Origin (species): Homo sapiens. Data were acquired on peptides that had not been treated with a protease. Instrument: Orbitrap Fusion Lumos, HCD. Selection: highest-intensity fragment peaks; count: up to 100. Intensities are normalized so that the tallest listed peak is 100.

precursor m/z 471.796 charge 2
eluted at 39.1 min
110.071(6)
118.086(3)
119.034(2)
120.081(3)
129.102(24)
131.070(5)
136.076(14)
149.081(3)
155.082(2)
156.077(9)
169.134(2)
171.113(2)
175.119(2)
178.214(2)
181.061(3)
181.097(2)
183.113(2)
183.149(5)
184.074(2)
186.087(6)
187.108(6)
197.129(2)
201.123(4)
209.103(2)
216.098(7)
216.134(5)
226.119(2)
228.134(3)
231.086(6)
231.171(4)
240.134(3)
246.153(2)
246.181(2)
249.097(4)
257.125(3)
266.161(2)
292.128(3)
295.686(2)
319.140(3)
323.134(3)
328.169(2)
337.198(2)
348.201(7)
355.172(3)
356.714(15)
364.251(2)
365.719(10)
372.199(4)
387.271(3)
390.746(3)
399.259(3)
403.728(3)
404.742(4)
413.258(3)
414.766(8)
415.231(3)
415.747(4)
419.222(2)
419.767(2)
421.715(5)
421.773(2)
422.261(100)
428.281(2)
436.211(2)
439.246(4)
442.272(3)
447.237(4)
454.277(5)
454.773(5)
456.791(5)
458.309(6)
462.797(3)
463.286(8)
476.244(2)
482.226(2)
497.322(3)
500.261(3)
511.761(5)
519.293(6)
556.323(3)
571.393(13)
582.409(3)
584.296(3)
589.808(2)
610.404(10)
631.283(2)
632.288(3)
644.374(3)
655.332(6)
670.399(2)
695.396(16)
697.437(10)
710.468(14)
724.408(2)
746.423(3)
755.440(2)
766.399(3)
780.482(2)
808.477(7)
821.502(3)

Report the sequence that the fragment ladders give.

With m/z 471.796 and charge 2+, the precursor has a neutral mass of 941.577 Da.

y series, read from the C-terminus, beginning at water plus a proton (19.018):
y1 118.086: +99.068 = V
y2 231.171: +113.085 = L/I
y3 387.271: +156.100 = R
y4 458.309: +71.038 = A
y5 571.393: +113.084 = L/I
Step from the last y ion to MH+: 371.19 = a gap of unknown composition

b ladder, read from the N-terminal end, beginning with a proton (1.007):
b2 216.098: +215.091 = a gap (could be N + T, or Q + S, in either order)
b3 372.199: +156.101 = R
b5 556.323: +184.124 = a gap (could be A + L/I, in either order)
From the final b ion to the whole peptide (MH+ minus water): 368.25 = a gap of unknown composition

Result: (215.091 Da)RLARLV, incomplete where a mass is shown. L is written for L/I.

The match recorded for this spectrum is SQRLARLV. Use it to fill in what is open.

The gap of 215.091 is SQ, calculated 215.091.
Its calculated mass is 941.577 Da, and the precursor gives 941.577.

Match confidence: 0.99
Assigned peaks:
118.086 → y1
216.098 → b2
231.171 → y2
348.201 → b6-NH3 2+
355.172 → b3-NH3
356.714 → b6 2+
364.251 → y6 2+
372.199 → b3
387.271 → y3
404.742 → b7-NH3 2+
413.258 → b7 2+
419.767 → y7-NH3 2+
428.281 → y7 2+
458.309 → y4
463.286 → prec-NH3 2+
556.323 → b5
571.393 → y5
695.396 → b6-NH3
710.468 → y6-NH3
808.477 → b7-NH3